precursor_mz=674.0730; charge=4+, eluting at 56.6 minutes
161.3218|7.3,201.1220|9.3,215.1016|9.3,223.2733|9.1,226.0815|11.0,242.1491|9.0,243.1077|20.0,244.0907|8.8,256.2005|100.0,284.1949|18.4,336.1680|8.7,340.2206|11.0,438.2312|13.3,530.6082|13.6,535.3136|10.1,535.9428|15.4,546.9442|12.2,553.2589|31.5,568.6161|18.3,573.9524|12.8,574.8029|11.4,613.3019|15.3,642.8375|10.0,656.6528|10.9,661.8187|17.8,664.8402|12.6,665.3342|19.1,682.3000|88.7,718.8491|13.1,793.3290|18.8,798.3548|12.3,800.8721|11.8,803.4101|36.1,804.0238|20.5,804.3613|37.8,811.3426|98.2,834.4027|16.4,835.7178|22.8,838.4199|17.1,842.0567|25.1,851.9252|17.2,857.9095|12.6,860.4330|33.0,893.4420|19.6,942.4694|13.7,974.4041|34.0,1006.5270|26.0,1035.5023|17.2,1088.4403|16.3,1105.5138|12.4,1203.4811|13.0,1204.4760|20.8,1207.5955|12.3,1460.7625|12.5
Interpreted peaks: 438.2312 is y3+ +YQK, 553.2589 is y4+ +D, 682.3000 is y5+ +E, 811.3426 is y6+ +E, 974.4041 is y7+ +Y, 1088.4403 is y8+ +N, 1203.4811 is y9+ +D, 804.0238 is y19+++, 284.1949 is b2+ +(cam)-LL, 893.4420 is b7+, 1006.5270 is b8+ +I, 803.4101 is b13++, 535.9428 is b13+++, 860.4330 is b14++ +N, 573.9524 is b14+++, 793.3290 is y6-H2O+, 851.9252 is b14-NH3++, 256.2005 is a2+, 226.0815 is internal EN-H2O, 244.0907 is internal EN, 804.3613 is y19+++ M+1
Top hit: (cam)-LLTQHENIKNEIDNYEEDYQK - 0.70 or another sequence or form - 0.30
Observed mass: 2692.263 Da

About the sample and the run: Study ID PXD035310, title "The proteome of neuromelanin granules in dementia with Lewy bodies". The sample was taken from Homo sapiens. Protein digestion was performed with trypsin. Acquired on Orbitrap Fusion Lumos with HCD.